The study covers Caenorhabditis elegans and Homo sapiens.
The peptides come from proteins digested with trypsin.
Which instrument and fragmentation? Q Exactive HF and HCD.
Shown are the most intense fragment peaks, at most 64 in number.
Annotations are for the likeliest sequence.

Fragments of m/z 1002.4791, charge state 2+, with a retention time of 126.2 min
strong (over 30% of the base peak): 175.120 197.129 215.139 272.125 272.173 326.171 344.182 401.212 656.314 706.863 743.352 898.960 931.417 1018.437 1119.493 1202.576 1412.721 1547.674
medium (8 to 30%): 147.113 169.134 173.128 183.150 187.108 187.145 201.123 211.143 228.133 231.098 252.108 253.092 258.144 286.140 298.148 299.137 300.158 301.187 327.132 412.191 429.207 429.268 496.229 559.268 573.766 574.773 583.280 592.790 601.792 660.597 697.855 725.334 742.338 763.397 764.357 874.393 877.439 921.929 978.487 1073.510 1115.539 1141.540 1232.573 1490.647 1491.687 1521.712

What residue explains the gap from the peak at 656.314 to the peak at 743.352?
Difference 87.038, in line with serine (S) (residue mass 87.032).

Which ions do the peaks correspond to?
298.148 → y3
412.191 → y5
559.268 → y6
656.314 → y7
743.352 → y8
874.393 → y9
931.417 → y10
1018.437 → y11
1119.493 → y12
1232.573 → y13
1490.647 → y16
1547.674 → y17
215.139 → b2
344.182 → b3
725.334 → y8-H2O
197.129 → b2-H2O
326.171 → b3-H2O
187.145 → a2
228.133 → int NL
231.098 → int TE
252.108 → int GGH
300.158 → int EIG
496.229 → int PFGGH

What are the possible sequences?
ITEIGGSNLTSGMSPFGGHAA - 99%